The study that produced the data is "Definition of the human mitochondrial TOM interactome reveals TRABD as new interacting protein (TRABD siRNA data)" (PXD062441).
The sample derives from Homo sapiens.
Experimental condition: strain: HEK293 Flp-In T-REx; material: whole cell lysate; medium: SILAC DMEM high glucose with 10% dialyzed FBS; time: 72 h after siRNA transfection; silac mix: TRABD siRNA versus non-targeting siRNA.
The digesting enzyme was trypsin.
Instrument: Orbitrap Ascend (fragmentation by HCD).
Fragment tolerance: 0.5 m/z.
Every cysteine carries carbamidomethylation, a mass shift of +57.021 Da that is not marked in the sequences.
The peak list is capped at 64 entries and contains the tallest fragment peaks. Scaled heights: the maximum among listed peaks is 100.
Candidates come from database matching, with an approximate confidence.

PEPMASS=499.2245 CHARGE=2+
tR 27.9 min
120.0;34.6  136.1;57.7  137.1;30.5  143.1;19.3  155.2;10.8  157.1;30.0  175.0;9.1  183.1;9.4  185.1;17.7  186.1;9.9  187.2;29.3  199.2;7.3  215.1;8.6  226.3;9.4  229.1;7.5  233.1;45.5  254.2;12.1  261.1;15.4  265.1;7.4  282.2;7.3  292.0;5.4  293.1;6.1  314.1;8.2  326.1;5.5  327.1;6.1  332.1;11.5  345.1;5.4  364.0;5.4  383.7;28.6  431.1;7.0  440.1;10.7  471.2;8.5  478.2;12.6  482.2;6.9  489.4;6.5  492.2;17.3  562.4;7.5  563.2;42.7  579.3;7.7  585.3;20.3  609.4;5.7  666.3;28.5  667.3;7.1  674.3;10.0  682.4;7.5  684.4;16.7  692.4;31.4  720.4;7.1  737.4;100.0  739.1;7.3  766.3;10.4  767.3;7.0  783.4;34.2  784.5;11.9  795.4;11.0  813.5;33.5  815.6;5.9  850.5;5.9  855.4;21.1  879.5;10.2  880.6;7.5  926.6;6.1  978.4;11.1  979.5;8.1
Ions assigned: 185.1: y1 +R[Label:13C(6)15N(4)] | 345.1: y2 +C | 492.2: y3 +F | 563.2: y4 +A | 282.2: y4++ | 692.4: y5 +E | 855.4: y6 +Y | 143.1: b2 +AA | 813.5: b7 | 327.1: y2-H2O | 674.3: y5-H2O | 120.0: F immonium | 136.1: Y immonium
Best match: AAYEAFCR[Label:13C(6)15N(4)]
ID confidence: almost certain
Other possibilities: none
Modifications: a heavy SILAC label on R8; Theoretical neutral mass: 996.4363 Da; Bonds covered: 6 of 7; Protein: Succinate-semialdehyde dehydrogenase, mitochondrial (ALDH5A1, P51649); Protein positions: 104-111; Taxon: Homo sapiens